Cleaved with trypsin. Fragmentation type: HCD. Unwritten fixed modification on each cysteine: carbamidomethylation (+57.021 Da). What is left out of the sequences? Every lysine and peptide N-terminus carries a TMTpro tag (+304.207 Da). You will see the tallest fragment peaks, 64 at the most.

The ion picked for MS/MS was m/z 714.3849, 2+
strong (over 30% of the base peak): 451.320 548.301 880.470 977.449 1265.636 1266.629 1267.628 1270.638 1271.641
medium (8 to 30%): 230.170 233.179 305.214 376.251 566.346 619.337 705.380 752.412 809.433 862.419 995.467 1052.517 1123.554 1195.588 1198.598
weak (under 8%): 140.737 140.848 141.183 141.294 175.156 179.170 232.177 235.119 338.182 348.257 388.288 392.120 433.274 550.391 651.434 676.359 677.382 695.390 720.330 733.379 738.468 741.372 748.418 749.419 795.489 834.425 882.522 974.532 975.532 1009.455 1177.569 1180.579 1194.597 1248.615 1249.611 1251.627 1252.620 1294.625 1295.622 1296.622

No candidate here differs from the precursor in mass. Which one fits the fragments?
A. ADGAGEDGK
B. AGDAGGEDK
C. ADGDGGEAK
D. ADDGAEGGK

B, which is AGDAGGEDK. The matched b and y ions number 10 for A, 15 for B, 6 for C and 4 for D.

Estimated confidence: confident, 99%
Fragment matches: 451.32 is y1, 566.35 is y2, 695.39 is y3, 752.41 is y4, 809.43 is y5, 880.47 is y6, 1052.52 is y8, 376.25 is b1, 433.27 is b2, 548.30 is b3, 619.34 is b4, 676.36 is b5, 733.38 is b6, 862.42 is b7, 977.45 is b8, 677.38 is y3-H2O, 348.26 is a1, 834.43 is a7, 705.38 is precursor-H2O²⁺, 305.21 is cleaved tag